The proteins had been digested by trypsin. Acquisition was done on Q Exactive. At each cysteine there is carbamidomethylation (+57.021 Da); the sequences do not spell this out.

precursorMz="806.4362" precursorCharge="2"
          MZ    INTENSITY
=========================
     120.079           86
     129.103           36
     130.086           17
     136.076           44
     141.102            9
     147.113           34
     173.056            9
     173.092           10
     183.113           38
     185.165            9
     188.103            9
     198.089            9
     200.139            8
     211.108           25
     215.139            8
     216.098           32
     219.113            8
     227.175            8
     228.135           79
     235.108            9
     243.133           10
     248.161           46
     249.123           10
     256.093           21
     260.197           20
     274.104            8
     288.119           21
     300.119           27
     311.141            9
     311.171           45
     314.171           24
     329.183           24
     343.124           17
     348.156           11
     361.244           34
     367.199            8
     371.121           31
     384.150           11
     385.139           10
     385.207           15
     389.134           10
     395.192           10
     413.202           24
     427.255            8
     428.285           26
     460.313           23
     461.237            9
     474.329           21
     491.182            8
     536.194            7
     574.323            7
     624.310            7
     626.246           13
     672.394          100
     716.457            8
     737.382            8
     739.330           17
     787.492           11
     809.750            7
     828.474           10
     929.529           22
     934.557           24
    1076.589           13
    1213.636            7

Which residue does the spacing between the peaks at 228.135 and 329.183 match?
A difference of 101.048 is observed; it matches threonine (T), residue mass 101.048.

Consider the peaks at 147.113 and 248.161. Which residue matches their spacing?
The two peaks differ by 101.048; this matches threonine (T), residue mass 101.048.

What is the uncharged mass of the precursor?
Neutral mass: 1610.858 Da; formula: (m/z − 1.00728) × 2.

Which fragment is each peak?
147.113 y1, 248.161 y2, 361.244 y3, 474.329 y4, 716.457 y6, 787.492 y7, 934.557 y8, 228.135 b2, 329.183 b3, 129.103 y1-H2O, 130.086 y1-NH3, 211.108 b2-NH3, 311.171 b3-H2O, 200.139 a2, 288.119 TAD internal, 314.171 AEL internal, 348.156 FAE internal, 427.255 AELL internal, 461.237 FAEL internal, 120.079 Imm-F, 136.076 Imm-Y

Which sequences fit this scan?
INTADYFAELLLTK (99%)

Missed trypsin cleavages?
No, none.